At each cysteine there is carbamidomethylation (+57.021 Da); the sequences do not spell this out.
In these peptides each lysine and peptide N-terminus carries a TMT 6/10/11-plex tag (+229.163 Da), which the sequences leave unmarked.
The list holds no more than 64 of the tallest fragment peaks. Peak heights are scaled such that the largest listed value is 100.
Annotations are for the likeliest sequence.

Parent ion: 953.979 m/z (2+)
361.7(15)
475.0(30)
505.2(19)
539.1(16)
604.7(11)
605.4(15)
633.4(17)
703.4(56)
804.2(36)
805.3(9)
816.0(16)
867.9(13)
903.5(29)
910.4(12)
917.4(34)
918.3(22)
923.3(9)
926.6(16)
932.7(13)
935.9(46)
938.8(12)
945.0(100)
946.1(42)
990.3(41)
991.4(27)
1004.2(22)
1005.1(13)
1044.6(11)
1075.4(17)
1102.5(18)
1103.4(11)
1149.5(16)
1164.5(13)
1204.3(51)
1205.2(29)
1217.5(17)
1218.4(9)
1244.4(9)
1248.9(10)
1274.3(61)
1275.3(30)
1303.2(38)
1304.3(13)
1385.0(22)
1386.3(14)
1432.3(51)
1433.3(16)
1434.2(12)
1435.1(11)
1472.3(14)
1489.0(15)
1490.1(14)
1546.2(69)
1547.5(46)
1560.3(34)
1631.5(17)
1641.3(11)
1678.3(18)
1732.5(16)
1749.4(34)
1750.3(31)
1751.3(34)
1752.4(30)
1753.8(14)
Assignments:
mz,ion
475.0,y4
505.2,b3
804.2,b6
805.3,b6 isotope
917.4,b7
918.3,b7 isotope
945.0,p-H2O 2+
990.3,y9
991.4,y9 isotope
1004.2,b8
1005.1,b8 isotope
1075.4,b9
1204.3,b10
1205.2,b10 isotope
1217.5,y11
1218.4,y11 isotope
1274.3,y12
1275.3,y12 isotope
1303.2,b11
1304.3,b11 isotope
1432.3,b12
1433.3,b12 isotope
1472.3,y14-NH3
1560.3,b13
1631.5,b14
1732.5,b15
Rank 1: MGSQGNLSAEVEQATR 99%
Modified residues: only the fixed ones
Chemical formula: C74[13C]4H132N23[15N]O29S
Calculated monoisotopic mass: 1905.9417 Da
Intensity explained: 49%
Neutral mass: 1905.943 Da
Specificity: one end was not made by the enzyme
Order not fixed by the main ion series: M1-S3

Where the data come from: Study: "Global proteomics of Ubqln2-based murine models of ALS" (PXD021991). Species listed for the study: Homo sapiens and Mus musculus. Sample details: material: hippocampus; tmt channels: Ubqln2 knockout and wild type littermates mixed; method: TMT10-plex SPS-MS3, Orbitrap Fusion; fraction: 11. Proteins were proteolysed with trypsin. MS/MS fragmentation: CID. MS2 resolution: low (0.5 m/z tolerance).